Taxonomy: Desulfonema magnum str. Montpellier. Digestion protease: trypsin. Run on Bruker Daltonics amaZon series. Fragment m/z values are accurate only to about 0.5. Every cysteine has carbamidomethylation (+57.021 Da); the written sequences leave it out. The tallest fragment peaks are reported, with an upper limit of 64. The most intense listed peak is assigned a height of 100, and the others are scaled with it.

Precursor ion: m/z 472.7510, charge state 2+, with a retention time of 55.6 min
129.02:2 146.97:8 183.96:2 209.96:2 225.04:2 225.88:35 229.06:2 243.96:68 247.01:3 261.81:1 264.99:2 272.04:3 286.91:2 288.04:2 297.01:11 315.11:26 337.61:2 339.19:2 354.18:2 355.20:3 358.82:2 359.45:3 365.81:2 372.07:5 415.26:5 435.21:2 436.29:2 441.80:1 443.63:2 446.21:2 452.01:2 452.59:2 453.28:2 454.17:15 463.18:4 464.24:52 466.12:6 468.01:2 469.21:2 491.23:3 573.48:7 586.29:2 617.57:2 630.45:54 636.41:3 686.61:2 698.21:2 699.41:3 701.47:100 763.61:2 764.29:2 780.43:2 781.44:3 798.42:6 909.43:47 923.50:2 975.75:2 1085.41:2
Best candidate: DQAGVDLVK (confidence 0.99)
Modified residues: none | Molecular formula: C40H69N11O15 | Precursor error: -10.6 ppm | Explained intensity: 70% | Bonds covered: 7 of 8 | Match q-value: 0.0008 | Measured neutral mass: 943.487 Da | Order taken from the database: V5-D6
Ion assignments:
| m/z | ion |
|---|---|
| 146.97 | y1 |
| 359.45 | y3 |
| 573.48 | y5 |
| 630.45 | y6 |
| 701.47 | y7 |
| 415.26 | y8++ |
| 243.96 | b2 |
| 315.11 | b3 |
| 372.07 | b4 |
| 586.29 | b6 |
| 699.41 | b7 |
| 798.42 | b8 |
| 129.02 | y1-H2O |
| 297.01 | b3-H2O |
| 354.18 | b4-H2O |
| 355.20 | b4-NH3 |
| 453.28 | b5-H2O |
| 454.17 | b5-NH3 |
| 781.44 | b8-NH3 |
| 464.24 | p-H2O++ |